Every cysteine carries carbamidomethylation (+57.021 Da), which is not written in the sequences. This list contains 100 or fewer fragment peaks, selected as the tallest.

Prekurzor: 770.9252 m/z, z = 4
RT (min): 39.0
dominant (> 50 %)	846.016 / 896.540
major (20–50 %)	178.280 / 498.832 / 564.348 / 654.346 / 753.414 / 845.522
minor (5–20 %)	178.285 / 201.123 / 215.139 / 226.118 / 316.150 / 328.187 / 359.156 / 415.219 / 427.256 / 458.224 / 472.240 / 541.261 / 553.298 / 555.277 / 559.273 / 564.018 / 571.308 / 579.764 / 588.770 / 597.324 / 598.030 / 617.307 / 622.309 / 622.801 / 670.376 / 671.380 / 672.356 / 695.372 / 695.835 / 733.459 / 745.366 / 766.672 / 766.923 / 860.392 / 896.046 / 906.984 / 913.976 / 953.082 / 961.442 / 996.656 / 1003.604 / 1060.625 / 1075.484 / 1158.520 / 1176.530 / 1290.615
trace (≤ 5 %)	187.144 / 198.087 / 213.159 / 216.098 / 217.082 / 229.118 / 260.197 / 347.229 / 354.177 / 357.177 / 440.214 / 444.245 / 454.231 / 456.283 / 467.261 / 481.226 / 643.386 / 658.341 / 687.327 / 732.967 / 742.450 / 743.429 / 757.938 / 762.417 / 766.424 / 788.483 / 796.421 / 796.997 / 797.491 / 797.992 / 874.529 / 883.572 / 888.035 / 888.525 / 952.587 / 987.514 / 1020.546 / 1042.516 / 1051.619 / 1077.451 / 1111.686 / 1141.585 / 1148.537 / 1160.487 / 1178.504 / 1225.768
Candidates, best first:
1) ERMSIQDTNTITPQQLINIRPVIASIK as its M+1 isotope, probability 85%
2) something unlisted, probability 15%
Mods: none
Formula: C133H231N39O42S
Calculated monoisotopic mass: 3078.6860 Da
Bonds covered: 14 of 26
Measured neutral mass: 3079.672 Da (M+1 peak)
Annotated peaks:
201.123: y4-NH3++
260.197: y2
347.229: y3
354.177: PQQ internal
357.177: IQD internal
458.224: IQDT internal
467.261: PQQL internal
481.226: b8++
498.832: y9++
564.018: y15+++
564.348: y15+++ isotope
579.764: b10-H2O++
588.770: b10++
617.307: b5
687.327: b12-NH3++
695.835: b12++
732.967: y13++
745.366: b6
766.424: precursor-NH3++++
766.672: precursor-NH3++++ isotope
766.923: precursor-NH3++++ 2nd isotope
788.483: y14-NH3++
796.997: y14++
797.491: y14++ isotope
797.992: y14++ 2nd isotope
845.522: y15++
846.016: y15++ isotope
860.392: b7
883.572: y8
896.046: y16++
896.540: y16++ isotope
952.587: y17++
953.082: y17++ isotope
961.442: b8
996.656: y9
1042.516: b18++
1051.619: y19-NH3++
1075.484: b9
1148.537: a10
1158.520: b10-H2O
1176.530: b10

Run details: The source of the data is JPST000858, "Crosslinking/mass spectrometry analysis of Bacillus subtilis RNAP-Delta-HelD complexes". Experimental condition: organism: Bacillus subtilis; material: purified RNA polymerase complex; genotype: RNAP from helD and rpoE (delta) deletion strain; treatment: none (RNAP alone); extract: SEC-enriched crosslinked peptides; fraction: SEC fraction 5. Digestion was done with trypsin. Mass spectrometer: Orbitrap Fusion Lumos.